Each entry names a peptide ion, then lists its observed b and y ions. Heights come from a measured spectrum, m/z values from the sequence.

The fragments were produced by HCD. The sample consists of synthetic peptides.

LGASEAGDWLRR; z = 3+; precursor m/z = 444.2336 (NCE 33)
(171.113,14) <b2>
(175.119,9) <y1>
(242.150,1) <b3>
(315.695,23) <y4^2>
(331.220,1) <y2>
(373.209,1) <y5^2>
(401.720,3) <y6^2>
(437.238,17) <y7^2>
(444.304,1) <y3>
(501.759,7) <y8^2>
(545.275,24) <y9^2>
(580.794,29) <y10^2>
(586.283,1) <b7>
(609.305,100) <y11^2>
(630.383,7) <y4>
(745.410,1) <y5>
(802.432,1) <y6>
(873.469,1) <y7>
(887.389,1) <b9>
(1002.512,1) <y8>
(1089.544,1) <y9>

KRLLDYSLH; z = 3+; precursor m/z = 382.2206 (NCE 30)
(143.105,1) <b2^2>
(156.077,100) <y1>
(178.600,1) <y3^2>
(199.647,2) <b3^2>
(256.189,3) <b4^2>
(260.132,6) <y4^2>
(269.161,15) <y2>
(285.203,2) <b2>
(313.703,8) <b5^2>
(317.645,1) <y5^2>
(356.193,32) <y3>
(374.187,1) <y6^2>
(395.235,1) <b6^2>
(398.287,3) <b3>
(438.751,2) <b7^2>
(495.293,1) <b8^2>
(508.780,8) <y8^2>
(511.371,4) <b4>
(519.256,20) <y4>
(626.398,5) <b5>
(634.283,13) <y5>
(747.367,1) <y6>
(789.462,1) <b6>
(876.494,3) <b7>

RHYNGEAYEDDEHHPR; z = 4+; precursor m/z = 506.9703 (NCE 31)
(175.119,13) <y1>
(229.119,7) <b3^2>
(272.172,100) <y2>
(273.648,18) <y4^2>
(286.140,40) <b4^2>
(294.167,51) <b2>
(314.651,44) <b5^2>
(338.170,6) <y5^2>
(379.172,42) <b6^2>
(395.683,13) <y6^2>
(399.836,6) <y9^3>
(409.231,61) <y3>
(414.691,15) <b7^2>
(453.197,29) <y7^2>
(457.231,23) <b3>
(517.718,49) <y8^2>
(546.290,25) <y4>
(571.274,17) <b4>
(599.250,59) <y9^2>
(628.295,25) <b5>
(634.768,61) <y10^2>
(675.332,18) <y5>
(699.289,5) <y11^2>
(727.800,19) <y12^2>
(740.292,7) <b12^2>
(757.338,29) <b6>
(790.359,7) <y6>
(828.375,23) <b7>
(905.386,20) <y7>
(1034.429,20) <y8>

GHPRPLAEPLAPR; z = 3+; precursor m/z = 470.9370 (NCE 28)
(175.119,1) <y1>
(195.088,29) <b2>
(272.172,2) <y2>
(277.176,7) <y5^2>
(329.693,1) <b6^2>
(343.209,2) <y3>
(365.211,1) <b7^2>
(429.733,6) <b8^2>
(448.242,1) <b4>
(456.293,2) <y4>
(478.259,1) <b9^2>
(534.801,1) <b10^2>
(545.294,1) <b5>
(553.346,11) <y5>
(560.335,1) <y10^2>
(608.862,100) <y11^2>
(658.378,1) <b6>
(682.388,1) <y6>
(729.415,1) <b7>
(753.425,1) <y7>
(858.458,4) <b8>
(963.562,2) <y9>

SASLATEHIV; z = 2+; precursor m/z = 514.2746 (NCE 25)
(118.086,5) <y1>
(159.076,58) <b2>
(231.170,5) <y2>
(246.108,39) <b3>
(335.182,2) <y6^2>
(359.193,8) <b4>
(368.229,12) <y3>
(391.724,3) <y7^2>
(399.193,2) <b8^2>
(430.230,8) <b5>
(435.240,14) <y8^2>
(455.735,2) <b9^2>
(470.759,1) <y9^2>
(497.272,10) <y4>
(598.320,49) <y5>
(669.357,100) <y6>
(782.441,28) <y7>
(797.379,6) <b8>
(869.473,71) <y8>
(910.463,3) <b9>
(940.510,2) <y9>

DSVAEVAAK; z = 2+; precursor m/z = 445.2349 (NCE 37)
(147.113,53) <y1>
(203.066,33) <b2>
(218.150,44) <y2>
(289.187,51) <y3>
(388.255,36) <y4>
(517.298,25) <y5>
(588.335,100) <y6>
(687.404,17) <y7>